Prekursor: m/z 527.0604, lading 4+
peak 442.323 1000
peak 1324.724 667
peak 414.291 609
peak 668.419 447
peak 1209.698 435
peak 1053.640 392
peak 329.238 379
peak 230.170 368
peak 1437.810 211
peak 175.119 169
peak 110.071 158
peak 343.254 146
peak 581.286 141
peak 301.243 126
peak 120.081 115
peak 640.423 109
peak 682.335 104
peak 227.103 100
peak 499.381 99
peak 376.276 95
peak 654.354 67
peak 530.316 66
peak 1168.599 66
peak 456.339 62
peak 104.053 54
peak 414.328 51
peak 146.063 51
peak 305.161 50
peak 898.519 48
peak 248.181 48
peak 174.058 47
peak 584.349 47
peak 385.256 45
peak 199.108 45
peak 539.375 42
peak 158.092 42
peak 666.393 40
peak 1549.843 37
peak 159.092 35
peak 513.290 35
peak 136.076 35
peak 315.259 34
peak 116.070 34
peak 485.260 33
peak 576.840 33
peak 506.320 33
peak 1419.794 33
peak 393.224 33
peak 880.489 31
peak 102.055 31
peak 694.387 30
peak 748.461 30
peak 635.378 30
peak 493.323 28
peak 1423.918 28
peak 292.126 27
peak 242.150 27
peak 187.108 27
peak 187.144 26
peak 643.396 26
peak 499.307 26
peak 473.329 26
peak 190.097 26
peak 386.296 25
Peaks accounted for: 175.119: y1+ +R; 393.224: y3+ +AF; 581.286: y5+ +GM; 682.335: y6+ +T; 576.840: y8++ +K[TMT6plex]L; 1209.698: y9+ +G; 1324.724: y10+ +N[Deamidated]; 1437.810: y11+ +L; 329.238: b1+ +[TMT6plex]-V; 442.323: b2+ +I; 539.375: b3+ +P; 668.419: b4+ +E; 158.092: y1-NH3+; 305.161: y2-NH3+; 654.354: y10-NH3++; 1419.794: y11-H2O+; 880.489: y14-NH3++; 301.243: a1+; 414.328: a2+; 640.423: a4+; 199.108: PE-CO internal; 227.103: PE internal; 530.316: N[Deamidated]GK[TMT6plex] internal; 643.396: LN[Deamidated]GK[TMT6plex] internal; 102.055: imm(E); 104.053: imm(M); 120.081: imm(F); 230.170: whole tag
Peptide call: [TMT6plex]-VIPELN[Deamidated]GK[TMT6plex]LTGMAFR
Confidence: 99%
Other possibilities: none
Modifications: a TMT 6/10/11-plex tag on the N-terminus, deamidation on N6 and a TMT 6/10/11-plex tag on K8
Molecular formula: C90[13C]8H163N21[15N]2O25S
Monoisotopic mass: 2104.2120 Da
Share of listed intensity explained: 66%
Cleavages seen: 11 of 14
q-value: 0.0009
Organism: Homo sapiens
Order taken from the database: K8-L9, G11-M12, A13-F14

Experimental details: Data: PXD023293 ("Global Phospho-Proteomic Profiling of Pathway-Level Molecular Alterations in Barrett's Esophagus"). The specimen is from Homo sapiens. Sample conditions: material: esophageal biopsy; multiplexed: Barrett's esophagus, paired adjacent normal and non-Barrett's control biopsies. Digestion enzyme: trypsin. Spectra from Q Exactive HF-X. These are deconvoluted peaks, so an ion of higher charge, the precursor included, can appear at its 1+ m/z.